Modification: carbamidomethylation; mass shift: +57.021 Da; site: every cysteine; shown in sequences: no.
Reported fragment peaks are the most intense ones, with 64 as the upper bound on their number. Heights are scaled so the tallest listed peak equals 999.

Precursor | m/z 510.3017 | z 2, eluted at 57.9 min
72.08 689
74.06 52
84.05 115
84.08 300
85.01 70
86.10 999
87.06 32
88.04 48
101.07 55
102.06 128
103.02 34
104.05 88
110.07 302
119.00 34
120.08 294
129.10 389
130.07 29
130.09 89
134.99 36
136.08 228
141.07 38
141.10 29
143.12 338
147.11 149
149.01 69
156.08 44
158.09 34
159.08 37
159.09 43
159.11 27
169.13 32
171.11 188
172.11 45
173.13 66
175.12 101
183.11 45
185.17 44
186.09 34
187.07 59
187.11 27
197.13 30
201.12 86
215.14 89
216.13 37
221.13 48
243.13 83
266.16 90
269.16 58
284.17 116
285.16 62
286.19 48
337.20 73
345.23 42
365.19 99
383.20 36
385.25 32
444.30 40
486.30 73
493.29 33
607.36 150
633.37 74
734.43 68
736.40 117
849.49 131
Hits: no reliable match
Observed mass: 1018.589 Da

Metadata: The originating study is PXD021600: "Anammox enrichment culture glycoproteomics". Species listed for the study: Candidatus Kuenenia stuttgartensis and Candidatus Brocadia sapporoensis. Sample conditions: material: enrichment culture biomass. Proteins were cut into peptides with trypsin. Spectra were recorded on Q Exactive using HCD fragmentation.